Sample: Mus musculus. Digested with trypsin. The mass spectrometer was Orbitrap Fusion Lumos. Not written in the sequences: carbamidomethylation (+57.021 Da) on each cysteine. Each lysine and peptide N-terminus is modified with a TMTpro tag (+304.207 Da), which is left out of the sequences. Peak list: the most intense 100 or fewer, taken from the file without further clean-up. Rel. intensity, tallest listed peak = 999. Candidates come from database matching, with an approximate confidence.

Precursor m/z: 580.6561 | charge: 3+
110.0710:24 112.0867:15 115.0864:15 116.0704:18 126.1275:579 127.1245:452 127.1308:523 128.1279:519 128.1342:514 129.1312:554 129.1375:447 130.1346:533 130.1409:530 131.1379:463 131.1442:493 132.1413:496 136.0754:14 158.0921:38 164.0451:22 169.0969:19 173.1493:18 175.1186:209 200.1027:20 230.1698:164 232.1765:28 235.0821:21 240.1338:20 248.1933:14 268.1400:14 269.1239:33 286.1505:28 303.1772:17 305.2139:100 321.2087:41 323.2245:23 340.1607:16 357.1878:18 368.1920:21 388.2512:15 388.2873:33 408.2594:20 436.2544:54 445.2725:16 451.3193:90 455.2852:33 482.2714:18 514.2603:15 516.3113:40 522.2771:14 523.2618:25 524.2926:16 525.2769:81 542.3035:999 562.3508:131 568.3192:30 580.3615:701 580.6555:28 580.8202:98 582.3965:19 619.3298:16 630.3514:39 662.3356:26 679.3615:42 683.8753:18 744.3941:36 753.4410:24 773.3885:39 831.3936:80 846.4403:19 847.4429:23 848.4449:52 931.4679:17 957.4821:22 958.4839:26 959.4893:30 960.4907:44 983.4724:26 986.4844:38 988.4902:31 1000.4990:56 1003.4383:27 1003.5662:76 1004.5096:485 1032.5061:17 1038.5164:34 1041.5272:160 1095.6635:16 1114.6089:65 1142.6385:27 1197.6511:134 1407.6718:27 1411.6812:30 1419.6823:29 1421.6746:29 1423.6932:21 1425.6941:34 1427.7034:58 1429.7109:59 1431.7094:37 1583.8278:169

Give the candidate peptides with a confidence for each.
- KGDSSDPAAQR (0.99)

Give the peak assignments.
y1+ = 175.1186; y2+ = 303.1772; y5+ = 542.3035; y8+ = 831.3936; y10+ = 1003.4383; b3++ = 455.2852; b8++ = 683.8753; y1-NH3+ = 158.0921; y2-NH3+ = 286.1505; y3-NH3+ = 357.1878; y5-NH3+ = 525.2769; prec+++ = 580.6555; int(PAA) = 240.1338; int(PAAQ) = 368.1920; imm. R-NH3 = 112.0867; intact tag = 305.2139; tag reporter = 126.1275; tag reporter = 127.1245; tag reporter = 127.1308; tag reporter = 128.1279; tag reporter = 128.1342; tag reporter = 129.1312; tag reporter = 129.1375; tag reporter = 130.1346; tag reporter = 130.1409; tag reporter = 131.1379; tag reporter = 131.1442; tag reporter = 132.1413

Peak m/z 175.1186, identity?
m/z 175.1186 is identified as y1+, representing the last residue (R), charge 1+.